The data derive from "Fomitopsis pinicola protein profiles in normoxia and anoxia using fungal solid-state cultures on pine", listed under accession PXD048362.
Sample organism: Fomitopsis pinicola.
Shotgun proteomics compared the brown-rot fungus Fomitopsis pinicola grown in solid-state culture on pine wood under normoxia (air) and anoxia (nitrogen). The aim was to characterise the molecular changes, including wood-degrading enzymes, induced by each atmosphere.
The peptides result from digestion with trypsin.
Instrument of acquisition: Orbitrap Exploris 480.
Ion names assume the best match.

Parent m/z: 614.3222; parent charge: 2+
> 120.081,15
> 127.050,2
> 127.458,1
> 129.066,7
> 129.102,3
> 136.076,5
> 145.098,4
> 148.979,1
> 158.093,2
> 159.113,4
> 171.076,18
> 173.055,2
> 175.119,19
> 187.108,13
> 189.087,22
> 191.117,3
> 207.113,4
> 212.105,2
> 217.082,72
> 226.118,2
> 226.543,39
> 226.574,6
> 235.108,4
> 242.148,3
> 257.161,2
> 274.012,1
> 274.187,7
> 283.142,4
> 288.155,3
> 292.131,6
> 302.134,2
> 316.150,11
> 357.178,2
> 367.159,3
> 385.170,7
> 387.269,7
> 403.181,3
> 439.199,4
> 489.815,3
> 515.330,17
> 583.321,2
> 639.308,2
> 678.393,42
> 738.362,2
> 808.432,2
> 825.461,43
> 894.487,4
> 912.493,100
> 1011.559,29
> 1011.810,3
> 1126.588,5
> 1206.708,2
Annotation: 175.119 is y1 +R | 274.187 is y2 +V | 387.269 is y3 +L | 515.330 is y4 +Q | 678.393 is y5 +Y | 825.461 is y6 +F | 912.493 is y7 +S | 1011.559 is y8 +V | 1126.588 is y9 +D | 217.082 is b2 +TD | 316.150 is b3 +V | 403.181 is b4 +S | 158.093 is y1-17 | 257.161 is y2-17 | 808.432 is y6-17 | 894.487 is y7-18 | 385.170 is b4-18 | 189.087 is a2 | 288.155 is a3 | 159.113 is int. VS-28 | 187.108 is int. VS | 207.113 is int. SF-28 | 235.108 is int. SF | 242.148 is int. QL | 292.131 is int. YQ | 302.134 is int. DVS | 439.199 is int. FYQ | 120.081 is immonium F | 136.076 is immonium Y
Proposed peptide: TDVSFYQLVR (99%)
Formula: C56H86N14O17; Theoretical neutral mass: 1226.6295 Da; Precursor error: +0.3 ppm; Bond coverage: 9 of 9; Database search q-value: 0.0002; Measured neutral mass: 1226.630 Da; Order taken from the database: none